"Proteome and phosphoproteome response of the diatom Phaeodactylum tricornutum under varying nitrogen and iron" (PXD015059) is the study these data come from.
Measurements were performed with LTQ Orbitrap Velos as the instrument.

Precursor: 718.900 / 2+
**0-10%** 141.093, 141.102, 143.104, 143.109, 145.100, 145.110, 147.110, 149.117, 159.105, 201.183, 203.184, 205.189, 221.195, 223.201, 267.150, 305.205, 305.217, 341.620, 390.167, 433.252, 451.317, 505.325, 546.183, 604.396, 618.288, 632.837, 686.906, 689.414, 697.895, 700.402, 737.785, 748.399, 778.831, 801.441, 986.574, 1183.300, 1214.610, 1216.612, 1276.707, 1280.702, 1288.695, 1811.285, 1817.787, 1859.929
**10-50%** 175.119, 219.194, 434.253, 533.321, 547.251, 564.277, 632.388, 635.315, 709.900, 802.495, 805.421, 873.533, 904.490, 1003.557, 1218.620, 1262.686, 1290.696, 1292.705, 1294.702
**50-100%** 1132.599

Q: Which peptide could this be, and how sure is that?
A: [iTRAQ8plex]-EVVGLAPYER
How sure: 99%

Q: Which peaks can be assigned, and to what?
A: 175.119: y1, 305.217: whole tag, 390.167: int. PYE, 434.253: b1, 505.325: a2, 533.321: b2, 547.251: y4-NH3, 564.277: y4, 604.396: a3, 618.288: y5-NH3, 632.388: b3, 635.315: y5, 689.414: b4, 709.900: parent-H2O²⁺, 748.399: y6, 802.495: b5, 805.421: y7, 873.533: b6, 904.490: y8, 1003.557: y9, 1262.686: b9

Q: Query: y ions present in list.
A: y1, y4, y5, y6, y7, y8 and y9.

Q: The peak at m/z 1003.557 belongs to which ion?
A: The signal at m/z 1003.557 is annotated y9: the last 9 residues (VVGLAPYER), charge 1+.